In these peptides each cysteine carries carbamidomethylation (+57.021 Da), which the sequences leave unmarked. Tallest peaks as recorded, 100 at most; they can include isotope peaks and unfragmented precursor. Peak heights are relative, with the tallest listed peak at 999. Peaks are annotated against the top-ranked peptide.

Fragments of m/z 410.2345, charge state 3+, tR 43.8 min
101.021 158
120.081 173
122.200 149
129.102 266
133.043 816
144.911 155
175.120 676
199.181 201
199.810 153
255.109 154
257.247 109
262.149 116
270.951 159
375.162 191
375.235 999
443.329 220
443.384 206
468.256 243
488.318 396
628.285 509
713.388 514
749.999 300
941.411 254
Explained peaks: imm(C(cam)) = 133.043, y1 = 175.120, b2-NH3 = 255.109, y2 = 262.149, y3 = 375.235, b4 = 468.256, y4 = 488.318, b5 = 628.285
Call: DRPVCLILSR
ID confidence: 0.99
Other candidates: none found
Mods: only the fixed ones
Monoisotopic mass: 1227.6758 Da
Matched intensity: 55%
Bond coverage: 6 of 9
From protein: Transketolase (HMPREF9195_01906, A0AA87TEG7)
Observed mass: 1227.682 Da

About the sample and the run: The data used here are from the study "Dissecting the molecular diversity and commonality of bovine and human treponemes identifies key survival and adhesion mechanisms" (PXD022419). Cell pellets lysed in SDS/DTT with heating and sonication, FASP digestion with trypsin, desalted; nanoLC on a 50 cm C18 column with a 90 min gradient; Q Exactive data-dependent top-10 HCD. For digestion, trypsin was used. Acquisition was done on Q Exactive.